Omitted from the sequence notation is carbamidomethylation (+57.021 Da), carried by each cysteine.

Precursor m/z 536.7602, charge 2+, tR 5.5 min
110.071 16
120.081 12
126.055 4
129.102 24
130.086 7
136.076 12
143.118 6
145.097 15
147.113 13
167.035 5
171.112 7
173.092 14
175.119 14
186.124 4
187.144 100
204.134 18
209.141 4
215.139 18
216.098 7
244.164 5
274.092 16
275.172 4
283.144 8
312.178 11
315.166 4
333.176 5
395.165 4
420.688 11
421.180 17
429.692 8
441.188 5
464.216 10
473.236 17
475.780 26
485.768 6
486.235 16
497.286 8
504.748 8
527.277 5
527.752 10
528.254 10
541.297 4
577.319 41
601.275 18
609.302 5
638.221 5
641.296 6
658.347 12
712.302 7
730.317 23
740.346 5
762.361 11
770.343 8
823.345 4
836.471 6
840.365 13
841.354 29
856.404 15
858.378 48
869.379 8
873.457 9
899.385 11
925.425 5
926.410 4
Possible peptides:
1. TLQEHMEGK	firm
PTMs: none; Chemical formula: C44H73N13O16S; Calculated mass: 1071.5019 Da; Share of listed intensity explained: 56%; Neutral mass: 1071.506 Da
Marked peaks: 110.071 immonium H, 129.102 y1-H2O+, 130.086 y1-NH3+, 147.113 y1+, 186.124 y2-H2O+, 187.144 a2+, 204.134 y2+, 215.139 b2+, 315.166 y3-H2O+, 333.176 y3+, 395.165 int(QEH), 420.688 y7-H2O++, 421.180 y7-NH3++, 429.692 y7++, 464.216 y4+, 486.235 y8++, 527.752 precursor-H2O++, 528.254 precursor-H2O++ iso1, 601.275 y5+, 609.302 b5+, 712.302 y6-H2O+, 730.317 y6+, 740.346 b6+, 840.365 y7-H2O+, 841.354 y7-NH3+, 858.378 y7+, 869.379 b7+, 926.410 b8+

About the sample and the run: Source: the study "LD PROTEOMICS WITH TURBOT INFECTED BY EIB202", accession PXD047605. This sample is of Scophthalmus maximus origin. Experimental condition: material: liver lipid droplets; time: 48 hours post-injection; treatment: PBS injection (control). The digest was prepared with trypsin. Fragmentation was carried out by HCD, with Q Exactive HF as the instrument.